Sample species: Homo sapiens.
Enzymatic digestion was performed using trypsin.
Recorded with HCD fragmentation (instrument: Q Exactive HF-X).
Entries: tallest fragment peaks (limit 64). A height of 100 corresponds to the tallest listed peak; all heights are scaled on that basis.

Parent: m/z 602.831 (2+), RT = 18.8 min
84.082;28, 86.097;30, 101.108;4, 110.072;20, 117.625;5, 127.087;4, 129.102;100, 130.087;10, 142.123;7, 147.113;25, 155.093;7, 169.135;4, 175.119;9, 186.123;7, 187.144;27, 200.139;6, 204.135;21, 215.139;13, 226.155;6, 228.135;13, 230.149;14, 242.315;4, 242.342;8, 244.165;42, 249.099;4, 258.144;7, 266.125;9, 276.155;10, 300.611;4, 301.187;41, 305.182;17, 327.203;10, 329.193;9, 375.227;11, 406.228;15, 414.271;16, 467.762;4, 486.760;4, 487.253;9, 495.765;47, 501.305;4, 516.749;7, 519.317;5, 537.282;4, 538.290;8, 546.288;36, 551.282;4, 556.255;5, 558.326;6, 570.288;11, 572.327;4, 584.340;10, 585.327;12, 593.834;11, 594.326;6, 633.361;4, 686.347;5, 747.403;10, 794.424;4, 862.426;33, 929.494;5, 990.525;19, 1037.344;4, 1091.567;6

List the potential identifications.
LTKDNNLTTGK
Posterior probability: 0.99

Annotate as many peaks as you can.
84.082	imm(K-NH3)
86.097	imm(L/I)
101.108	imm(K)
129.102	y1-H2O
130.087	y1-NH3
147.113	y1
186.123	y2-H2O
187.144	a2
200.139	internal NL-CO
204.135	y2
215.139	b2
228.135	internal NL
230.149	internal TK
305.182	y3
406.228	y4
486.760	y9-H2O^2
487.253	y9-NH3^2
495.765	y9^2
501.305	y5-H2O
519.317	y5
537.282	y10-H2O^2
546.288	y10^2
593.834	precursor-H2O^2
594.326	precursor-NH3^2
633.361	y6
686.347	b6
747.403	y7
862.426	y8
990.525	y9
1091.567	y10

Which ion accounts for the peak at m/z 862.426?
The ion observed at m/z 862.426 is y8. It represents the last 8 residues (DNNLTTGK), charge 1+.

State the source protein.
CTP synthase 1 (CTPS1, P17812), residues 82 to 92.

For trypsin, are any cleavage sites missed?
The enzyme failed to cut after K3, giving a count of 1.

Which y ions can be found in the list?
y1, y2, y3, y4, y5, y6, y7, y8, y9 and y10.